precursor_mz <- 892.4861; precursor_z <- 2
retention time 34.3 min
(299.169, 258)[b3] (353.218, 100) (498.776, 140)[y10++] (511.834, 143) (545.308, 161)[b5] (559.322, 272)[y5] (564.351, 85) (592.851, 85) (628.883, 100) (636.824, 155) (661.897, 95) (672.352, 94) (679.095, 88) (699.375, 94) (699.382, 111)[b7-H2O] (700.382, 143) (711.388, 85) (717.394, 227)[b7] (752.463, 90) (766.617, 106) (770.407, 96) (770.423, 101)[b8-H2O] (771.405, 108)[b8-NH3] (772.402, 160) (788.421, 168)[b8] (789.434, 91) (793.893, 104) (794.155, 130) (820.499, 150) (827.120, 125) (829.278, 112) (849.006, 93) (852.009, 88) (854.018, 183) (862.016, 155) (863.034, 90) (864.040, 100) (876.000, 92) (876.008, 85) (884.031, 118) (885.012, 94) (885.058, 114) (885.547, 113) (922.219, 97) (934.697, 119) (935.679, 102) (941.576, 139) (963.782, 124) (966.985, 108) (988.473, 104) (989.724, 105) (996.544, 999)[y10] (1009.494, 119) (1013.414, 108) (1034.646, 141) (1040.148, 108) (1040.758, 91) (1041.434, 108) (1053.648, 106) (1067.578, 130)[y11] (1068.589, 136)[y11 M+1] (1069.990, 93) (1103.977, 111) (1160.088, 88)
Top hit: NALFVTAAPPSGVPSSIR
How sure: 0.90
Modifications: none
Formula: C80H130N22O24
Precursor mass error: -2.9 ppm
Share of listed intensity explained: 33%
Bond coverage: 5 of 17
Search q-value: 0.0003
Organism: Mus musculus
Precursor neutral mass: 1782.958 Da

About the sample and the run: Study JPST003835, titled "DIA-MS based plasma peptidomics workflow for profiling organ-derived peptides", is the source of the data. Organism of origin: Mus musculus. Take into account that no protease digestion was applied to these peptides. Acquisition was done on timsTOF HT.